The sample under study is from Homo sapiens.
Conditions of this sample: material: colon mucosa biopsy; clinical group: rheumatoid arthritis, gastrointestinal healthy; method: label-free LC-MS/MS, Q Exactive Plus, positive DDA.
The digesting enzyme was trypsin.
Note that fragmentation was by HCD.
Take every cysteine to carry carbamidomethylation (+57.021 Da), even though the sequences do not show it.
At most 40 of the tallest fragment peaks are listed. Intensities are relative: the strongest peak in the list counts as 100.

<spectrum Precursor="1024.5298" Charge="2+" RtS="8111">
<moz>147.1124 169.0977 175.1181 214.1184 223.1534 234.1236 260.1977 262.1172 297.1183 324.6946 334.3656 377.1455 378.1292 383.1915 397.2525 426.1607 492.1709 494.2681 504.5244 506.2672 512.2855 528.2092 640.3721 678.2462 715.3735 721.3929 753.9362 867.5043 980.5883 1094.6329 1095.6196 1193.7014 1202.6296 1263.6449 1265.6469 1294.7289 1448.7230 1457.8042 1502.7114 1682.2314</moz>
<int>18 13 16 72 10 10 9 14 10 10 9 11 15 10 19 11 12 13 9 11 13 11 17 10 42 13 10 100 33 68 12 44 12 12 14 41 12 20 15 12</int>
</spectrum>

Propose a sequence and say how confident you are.
VNFDDYTVNLGGLKDHIK
Posterior probability: 99%

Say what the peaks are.
147.1124 y1
260.1977 y2
397.2525 y3
512.2855 y4
640.3721 y5
867.5043 y8
980.5883 y9
1094.6329 y10
1193.7014 y11
1294.7289 y12
1457.8042 y13
214.1184 b2
494.2681 y4-H2O
234.1236 internal NF-CO
262.1172 internal NF
377.1455 internal NFD
378.1292 internal FDD
492.1709 internal NFDD

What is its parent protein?
Glutamine--fructose-6-phosphate aminotransferase [isomerizing] 1 (GFPT1, Q06210), residues 362 to 379.

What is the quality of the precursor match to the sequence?
The calculated m/z is 1024.5260, so the error is +3.7 ppm.

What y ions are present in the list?
y1, y2, y3, y4, y5, y8, y9, y10, y11, y12 and y13.

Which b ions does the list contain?
b2.